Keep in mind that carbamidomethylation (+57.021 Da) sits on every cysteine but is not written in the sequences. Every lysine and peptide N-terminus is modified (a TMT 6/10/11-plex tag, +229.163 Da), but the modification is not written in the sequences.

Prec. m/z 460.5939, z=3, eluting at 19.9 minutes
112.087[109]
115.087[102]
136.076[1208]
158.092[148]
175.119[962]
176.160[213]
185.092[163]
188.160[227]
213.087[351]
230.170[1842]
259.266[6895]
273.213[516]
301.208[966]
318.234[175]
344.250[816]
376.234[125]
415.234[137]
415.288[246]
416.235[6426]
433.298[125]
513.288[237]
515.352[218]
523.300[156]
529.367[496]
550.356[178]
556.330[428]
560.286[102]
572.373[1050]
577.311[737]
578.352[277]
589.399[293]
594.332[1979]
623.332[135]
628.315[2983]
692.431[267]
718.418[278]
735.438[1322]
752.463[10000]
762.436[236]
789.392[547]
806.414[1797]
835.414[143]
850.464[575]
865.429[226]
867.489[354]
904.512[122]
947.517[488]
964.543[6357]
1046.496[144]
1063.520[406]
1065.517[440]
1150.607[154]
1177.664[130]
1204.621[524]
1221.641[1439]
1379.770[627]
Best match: ADPDYGKR
Certainty: very strong, 99%
Formula: C55[13C]8H100N14[15N]2O18; Theoretical neutral mass: 1378.7611 Da; Matched intensity: 69%; Backbone bonds with an ion: 6 of 7; Taxon: Bacillus subtilis; Order not fixed by the main ion series: G6-K7
Fragment assignments:
| m/z | ion |
|---|---|
| 175.119 | y1 |
| 589.399 | y3 |
| 752.463 | y4 |
| 867.489 | y5 |
| 964.543 | y6 |
| 301.208 | b1 |
| 416.235 | b2 |
| 513.288 | b3 |
| 628.315 | b4 |
| 158.092 | y1-NH3 |
| 515.352 | y2-NH3 |
| 572.373 | y3-NH3 |
| 735.438 | y4-NH3 |
| 850.464 | y5-NH3 |
| 947.517 | y6-NH3 |
| 594.332 | b7-H2O²⁺ |
| 273.213 | a1 |
| 1379.770 | p |
| 185.092 | internal DP-CO |
| 213.087 | internal DP |
| 415.288 | internal GK |
| 578.352 | internal YGK |
| 112.087 | imm R-NH3 |
| 136.076 | imm Y |
| 230.170 | cleaved tag |

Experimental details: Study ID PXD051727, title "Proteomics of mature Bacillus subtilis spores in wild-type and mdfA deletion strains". The specimen is from Bacillus subtilis PY79. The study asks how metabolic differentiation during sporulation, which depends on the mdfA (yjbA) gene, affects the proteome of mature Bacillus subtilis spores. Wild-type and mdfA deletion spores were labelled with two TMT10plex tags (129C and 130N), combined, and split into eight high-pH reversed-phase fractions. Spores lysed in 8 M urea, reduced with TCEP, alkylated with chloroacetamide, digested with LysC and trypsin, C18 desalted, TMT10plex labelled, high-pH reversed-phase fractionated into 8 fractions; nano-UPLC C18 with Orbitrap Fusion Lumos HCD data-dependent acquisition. Sample conditions: strain: PY79; material: mature spores; extract: high pH reversed-phase peptide fraction; fraction: 2. The peptides result from digestion with trypsin.